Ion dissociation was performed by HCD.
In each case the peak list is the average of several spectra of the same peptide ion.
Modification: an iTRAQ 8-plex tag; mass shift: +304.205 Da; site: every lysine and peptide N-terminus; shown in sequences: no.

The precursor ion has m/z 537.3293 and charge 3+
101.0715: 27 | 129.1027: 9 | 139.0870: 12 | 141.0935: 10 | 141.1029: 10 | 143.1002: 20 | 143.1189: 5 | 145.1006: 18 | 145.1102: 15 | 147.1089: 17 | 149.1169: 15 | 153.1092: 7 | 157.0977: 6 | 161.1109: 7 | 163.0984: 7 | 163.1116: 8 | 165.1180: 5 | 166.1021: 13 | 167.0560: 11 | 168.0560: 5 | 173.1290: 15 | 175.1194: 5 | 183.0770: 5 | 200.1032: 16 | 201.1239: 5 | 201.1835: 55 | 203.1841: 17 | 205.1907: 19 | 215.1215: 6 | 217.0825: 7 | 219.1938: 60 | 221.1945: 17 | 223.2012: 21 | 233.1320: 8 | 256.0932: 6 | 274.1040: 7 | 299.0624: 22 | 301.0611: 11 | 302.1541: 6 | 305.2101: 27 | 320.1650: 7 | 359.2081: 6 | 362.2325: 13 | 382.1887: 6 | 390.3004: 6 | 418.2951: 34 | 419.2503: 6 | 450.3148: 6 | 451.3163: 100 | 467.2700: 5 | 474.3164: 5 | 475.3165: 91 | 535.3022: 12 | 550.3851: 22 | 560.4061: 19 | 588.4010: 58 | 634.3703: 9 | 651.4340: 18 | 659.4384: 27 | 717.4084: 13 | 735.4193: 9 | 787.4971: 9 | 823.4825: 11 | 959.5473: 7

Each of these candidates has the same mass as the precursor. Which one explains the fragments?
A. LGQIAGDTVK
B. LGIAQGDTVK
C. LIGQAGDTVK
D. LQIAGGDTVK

LGIAQGDTVK (B). In terms of matched b and y ions, the counts are 8 for A, 10 for B, 8 for C and 8 for D.

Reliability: 99%
Annotation: [(451.3163, "y1"), (475.3165, "b2"), (588.4010, "b3"), (418.2951, "b1"), (659.4384, "b4"), (305.2101, "tag ion"), (101.0715, "imm. Q"), (550.3851, "y2"), (560.4061, "a3"), (651.4340, "y3"), (823.4825, "y5"), (787.4971, "b5"), (959.5473, "b7"), (274.1040, "int(GDT)"), (256.0932, "int(GDT-H2O)"), (390.3004, "a1"), (467.2700, "y6-H2O 2+")]